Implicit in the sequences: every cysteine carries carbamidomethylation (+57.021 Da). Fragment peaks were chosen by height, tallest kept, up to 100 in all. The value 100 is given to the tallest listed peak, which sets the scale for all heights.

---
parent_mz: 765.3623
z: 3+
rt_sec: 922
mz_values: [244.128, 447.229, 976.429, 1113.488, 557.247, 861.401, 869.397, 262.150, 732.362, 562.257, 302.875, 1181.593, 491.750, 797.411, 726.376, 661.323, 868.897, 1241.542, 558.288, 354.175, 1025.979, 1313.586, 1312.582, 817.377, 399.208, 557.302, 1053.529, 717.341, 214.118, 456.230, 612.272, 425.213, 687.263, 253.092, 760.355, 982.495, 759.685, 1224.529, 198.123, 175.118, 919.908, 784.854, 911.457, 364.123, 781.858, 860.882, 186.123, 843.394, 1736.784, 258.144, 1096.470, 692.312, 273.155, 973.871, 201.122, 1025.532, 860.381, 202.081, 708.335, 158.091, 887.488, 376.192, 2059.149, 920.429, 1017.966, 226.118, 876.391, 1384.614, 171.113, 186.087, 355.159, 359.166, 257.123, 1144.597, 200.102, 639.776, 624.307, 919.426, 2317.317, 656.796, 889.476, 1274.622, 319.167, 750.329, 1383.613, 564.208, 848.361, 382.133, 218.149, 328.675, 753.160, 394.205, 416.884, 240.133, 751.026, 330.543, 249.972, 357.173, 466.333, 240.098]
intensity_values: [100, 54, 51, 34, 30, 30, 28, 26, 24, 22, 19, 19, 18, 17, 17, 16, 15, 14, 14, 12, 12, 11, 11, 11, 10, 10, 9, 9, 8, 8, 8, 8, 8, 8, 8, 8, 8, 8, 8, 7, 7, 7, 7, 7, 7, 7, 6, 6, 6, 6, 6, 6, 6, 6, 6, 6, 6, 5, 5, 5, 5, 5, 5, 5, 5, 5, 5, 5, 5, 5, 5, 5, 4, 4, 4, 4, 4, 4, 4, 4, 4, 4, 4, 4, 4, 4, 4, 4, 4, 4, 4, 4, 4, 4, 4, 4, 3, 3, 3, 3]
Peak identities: no ion series assigned
Assignment: none found
Neutral mass: 2293.065 Da

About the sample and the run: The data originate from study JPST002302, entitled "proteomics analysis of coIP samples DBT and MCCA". The sample originates from Mus musculus. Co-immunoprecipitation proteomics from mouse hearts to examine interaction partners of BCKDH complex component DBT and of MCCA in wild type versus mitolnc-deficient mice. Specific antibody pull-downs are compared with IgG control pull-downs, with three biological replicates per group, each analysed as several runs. Recorded for this sample: genotype: wild type; treatment: anti-DBT antibody pull-down. Enzyme used for proteolysis: trypsin. Precursors were fragmented using HCD; instrument: Q Exactive.